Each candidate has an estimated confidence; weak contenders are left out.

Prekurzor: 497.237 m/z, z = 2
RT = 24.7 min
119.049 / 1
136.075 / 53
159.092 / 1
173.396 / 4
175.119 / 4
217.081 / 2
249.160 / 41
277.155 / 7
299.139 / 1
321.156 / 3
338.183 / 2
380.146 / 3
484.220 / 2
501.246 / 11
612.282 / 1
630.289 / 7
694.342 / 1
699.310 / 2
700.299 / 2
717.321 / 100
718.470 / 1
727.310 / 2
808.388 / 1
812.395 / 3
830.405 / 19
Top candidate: YLSEYYR
Chance of being right: 99%
PTMs: none | Theoretical neutral mass: 992.4603 Da | Matched intensity: 95% | Protein match: Cysteine synthase (cysK, A0A0D8FVF2) | Protein positions: 294-300 | Stretches of unproven order: none
Fragment ions:
119.049 / 1 unknown
136.075 / 53 imm(Y)
159.092 / 1 unknown
173.396 / 4 unknown
175.119 / 4 y1
217.081 / 2 internal SE
249.160 / 41 a2
277.155 / 7 b2
299.139 / 1 unknown
321.156 / 3 y2-NH3
338.183 / 2 y2
380.146 / 3 internal SEY
484.220 / 2 y3-NH3
501.246 / 11 y3
612.282 / 1 y4-H2O
630.289 / 7 y4
694.342 / 1 unknown
699.310 / 2 y5-H2O
700.299 / 2 y5-NH3
717.321 / 100 y5
718.470 / 1 unknown
727.310 / 2 unknown
808.388 / 1 unknown
812.395 / 3 y6-H2O
830.405 / 19 y6

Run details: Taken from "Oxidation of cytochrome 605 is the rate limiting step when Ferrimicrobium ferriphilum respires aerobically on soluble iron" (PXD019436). Sample organism: Ferrimicrobium acidiphilum DSM 19497. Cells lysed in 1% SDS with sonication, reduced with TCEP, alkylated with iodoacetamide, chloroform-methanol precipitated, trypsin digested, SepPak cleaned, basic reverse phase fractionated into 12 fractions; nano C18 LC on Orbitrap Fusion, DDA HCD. The sample: run type: fraction series; strain: DSM 19497; material: cells; fraction: basic reverse phase fraction 08. Proteins were digested with trypsin. Note that the data were acquired on Orbitrap Fusion with HCD fragmentation.